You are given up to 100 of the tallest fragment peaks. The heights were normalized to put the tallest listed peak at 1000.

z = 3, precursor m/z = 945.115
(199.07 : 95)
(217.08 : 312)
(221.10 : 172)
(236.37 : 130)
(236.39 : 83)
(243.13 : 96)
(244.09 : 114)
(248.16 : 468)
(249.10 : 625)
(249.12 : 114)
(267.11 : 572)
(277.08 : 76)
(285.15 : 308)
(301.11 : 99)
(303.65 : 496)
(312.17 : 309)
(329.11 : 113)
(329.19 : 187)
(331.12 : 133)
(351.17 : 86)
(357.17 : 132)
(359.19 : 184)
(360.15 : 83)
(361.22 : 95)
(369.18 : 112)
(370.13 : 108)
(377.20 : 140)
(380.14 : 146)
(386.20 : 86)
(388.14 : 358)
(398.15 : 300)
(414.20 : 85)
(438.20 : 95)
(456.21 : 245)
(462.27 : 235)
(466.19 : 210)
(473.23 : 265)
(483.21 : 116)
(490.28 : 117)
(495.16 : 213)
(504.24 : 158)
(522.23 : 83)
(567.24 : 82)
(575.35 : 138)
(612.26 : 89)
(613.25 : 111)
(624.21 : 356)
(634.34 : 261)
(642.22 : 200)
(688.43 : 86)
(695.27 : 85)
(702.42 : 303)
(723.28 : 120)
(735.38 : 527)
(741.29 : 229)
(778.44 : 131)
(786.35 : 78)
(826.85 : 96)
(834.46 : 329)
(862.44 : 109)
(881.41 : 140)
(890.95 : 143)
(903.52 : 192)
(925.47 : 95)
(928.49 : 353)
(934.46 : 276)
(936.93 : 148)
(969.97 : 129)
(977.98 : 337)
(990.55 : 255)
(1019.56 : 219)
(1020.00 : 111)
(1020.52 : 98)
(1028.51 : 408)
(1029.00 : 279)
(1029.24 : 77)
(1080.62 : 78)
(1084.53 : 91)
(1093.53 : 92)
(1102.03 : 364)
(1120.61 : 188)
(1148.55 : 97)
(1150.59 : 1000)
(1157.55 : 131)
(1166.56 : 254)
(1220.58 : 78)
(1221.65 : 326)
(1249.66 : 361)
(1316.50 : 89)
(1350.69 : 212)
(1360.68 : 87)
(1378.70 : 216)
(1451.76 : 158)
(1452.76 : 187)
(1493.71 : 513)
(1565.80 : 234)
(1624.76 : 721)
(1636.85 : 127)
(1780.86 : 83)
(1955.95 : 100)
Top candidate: SENGLEFTSSGSANTETTK(cm)VTGSLETK
Posterior probability: 0.30
Labelled peaks:
248.16	y2 +TK
377.20	y3 +E
490.28	y4 +L
634.34	y6 +GS
735.38	y7 +T
834.46	y8 +V
1452.76	y13
1955.95	y19
1029.00	y20++ +T
217.08	b2 +SE
331.12	b3 +N
388.14	b4 +G
359.19	y3-H2O
969.97	y19-NH3++
1020.00	y20-H2O++
1093.53	y21-H2O++
199.07	b2-H2O
370.13	b4-H2O
483.21	b5-H2O
612.26	b6-H2O
613.25	b6-NH3
285.15	int NGL
301.11	int ENG
414.20	int ENGL

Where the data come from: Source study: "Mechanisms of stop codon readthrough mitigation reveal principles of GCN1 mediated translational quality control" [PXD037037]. Species listed for the study: Caenorhabditis elegans and Homo sapiens. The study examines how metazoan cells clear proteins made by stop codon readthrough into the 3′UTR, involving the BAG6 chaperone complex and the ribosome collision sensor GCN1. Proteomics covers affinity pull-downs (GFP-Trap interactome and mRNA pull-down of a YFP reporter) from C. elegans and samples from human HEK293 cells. Proteolytic enzyme: trypsin. Fragmentation by HCD; spectra measured on Q Exactive HF.